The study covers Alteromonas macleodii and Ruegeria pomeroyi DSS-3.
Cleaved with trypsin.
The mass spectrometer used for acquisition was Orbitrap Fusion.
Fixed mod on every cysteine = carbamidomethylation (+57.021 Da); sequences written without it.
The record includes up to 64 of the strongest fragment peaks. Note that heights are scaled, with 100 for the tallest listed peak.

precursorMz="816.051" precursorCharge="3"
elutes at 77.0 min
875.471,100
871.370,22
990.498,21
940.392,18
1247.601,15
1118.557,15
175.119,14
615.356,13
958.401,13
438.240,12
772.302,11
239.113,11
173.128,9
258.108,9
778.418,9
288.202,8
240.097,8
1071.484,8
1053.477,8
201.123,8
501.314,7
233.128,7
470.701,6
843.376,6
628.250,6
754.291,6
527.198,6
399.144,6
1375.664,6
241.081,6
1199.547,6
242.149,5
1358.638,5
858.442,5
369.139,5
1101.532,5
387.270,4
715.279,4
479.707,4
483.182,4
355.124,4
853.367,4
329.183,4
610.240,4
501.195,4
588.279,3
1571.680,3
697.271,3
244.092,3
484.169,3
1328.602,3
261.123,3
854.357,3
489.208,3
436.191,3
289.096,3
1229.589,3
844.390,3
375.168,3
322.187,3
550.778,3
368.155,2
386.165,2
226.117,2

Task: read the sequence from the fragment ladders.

The 3+ precursor ion, m/z 816.051, has neutral mass 2445.131 Da.

y ladder, starting at 19.018 for water plus a proton, read from the C-terminus:
y1 175.119: +156.101 = R
y2 288.202: +113.083 = L/I
y3 387.270: +99.068 = V
y4 501.314: +114.044 = N
y5 615.356: +114.042 = N
y6 778.418: +163.062 = Y
y7 875.471: +97.053 = P
y8 990.498: +115.027 = D
y9 1118.557: +128.059 = Q
y10 1247.601: +129.044 = E
y11 1375.664: +128.063 = Q
Beyond the last y ion, up to the whole peptide (MH+): 1070.47 = a gap, left open

b ladder, read from the N-terminal end, beginning with a proton (1.007):
b2 239.113: +238.106 = a gap (could be H + T, in either order)
b3 399.144: +160.031 = C(+57.02)
b4 527.198: +128.054 = Q
b5 628.250: +101.052 = T
b6 715.279: +87.029 = S
b7 772.302: +57.023 = G
b8 871.370: +99.068 = V
b9 958.401: +87.031 = S
b10 1071.484: +113.083 = L/I
b11 1199.547: +128.063 = Q
b(n) 1571.680: +372.133 = a gap, left open

These steps get as far as [238.106 Da]CQTSGVSLQEQDPYNNVLR, leaving the gaps open. Any L could be I.

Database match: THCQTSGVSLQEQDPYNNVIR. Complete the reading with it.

238.106 = TH (calculated 238.107)
The whole peptide comes to 2445.134 Da, against 2445.131 measured.

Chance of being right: 0.99
Explained peaks: int(SL-CO) 173.13 | y1+ 175.12 | int(SL) 201.12 | int(PY-CO) 233.13 | b2+ 239.11 | int(QE-H2O) 240.10 | int(LQ) 242.15 | int(QD) 244.09 | int(QE) 258.11 | int(PY) 261.12 | y2+ 288.20 | int(CQ) 289.10 | int(SLQ) 329.18 | int(QEQ-H2O) 368.16 | int(PYN) 375.17 | int(QEQ) 386.17 | y3+ 387.27 | b3+ 399.14 | b8++ 436.19 | y7++ 438.24 | b9-H2O++ 470.70 | b9++ 479.71 | int(PYNN) 489.21 | int(QEQD) 501.20 | y4+ 501.31 | b4+ 527.20 | y9-H2O++ 550.78 | int(PYNNV) 588.28 | b5-H2O+ 610.24 | y5+ 615.36 | b5+ 628.25 | b6-H2O+ 697.27 | b6+ 715.28 | b7-H2O+ 754.29 | b7+ 772.30 | y6+ 778.42 | a8+ 843.38 | b8-H2O+ 853.37 | y7-NH3+ 858.44 | b8+ 871.37 | y7+ 875.47 | b9-H2O+ 940.39 | b9+ 958.40 | y8+ 990.50 | b10-H2O+ 1053.48 | b10+ 1071.48 | y9-NH3+ 1101.53 | y9+ 1118.56 | b11+ 1199.55 | y10-H2O+ 1229.59 | y10+ 1247.60 | y11-NH3+ 1358.64 | y11+ 1375.66 | b14+ 1571.68